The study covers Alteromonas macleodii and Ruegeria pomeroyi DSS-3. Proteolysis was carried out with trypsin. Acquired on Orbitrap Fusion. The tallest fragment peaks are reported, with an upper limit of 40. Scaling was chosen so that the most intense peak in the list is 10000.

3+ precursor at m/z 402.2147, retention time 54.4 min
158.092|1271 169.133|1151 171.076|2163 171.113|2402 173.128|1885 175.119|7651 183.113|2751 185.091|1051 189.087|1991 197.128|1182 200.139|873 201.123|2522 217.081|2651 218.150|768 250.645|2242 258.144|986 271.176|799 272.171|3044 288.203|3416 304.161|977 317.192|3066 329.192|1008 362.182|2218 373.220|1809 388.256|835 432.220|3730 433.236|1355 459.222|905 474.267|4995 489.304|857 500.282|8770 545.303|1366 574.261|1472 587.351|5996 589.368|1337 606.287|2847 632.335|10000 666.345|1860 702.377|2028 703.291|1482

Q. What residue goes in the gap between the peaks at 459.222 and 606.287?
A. Delta = 147.065; match: phenylalanine (F) (residue mass 147.068).

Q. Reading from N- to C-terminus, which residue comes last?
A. R, that is, arginine.

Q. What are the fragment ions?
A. y1-NH3+ 158.092, y1+ 175.119, b2-NH3+ 183.113, b2+ 200.139, y4++ 250.645, y2+ 304.161, b5+ 459.222, y4+ 500.282, b6+ 606.287

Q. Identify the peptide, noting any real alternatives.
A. KAGDSFVPVER - secure
Likely also present: GISLDAAR (2+), giving b2+ 171.113, b3+ 258.144, y3+ 317.192, y4+ 432.220, y5+ 545.303, y6+ 632.335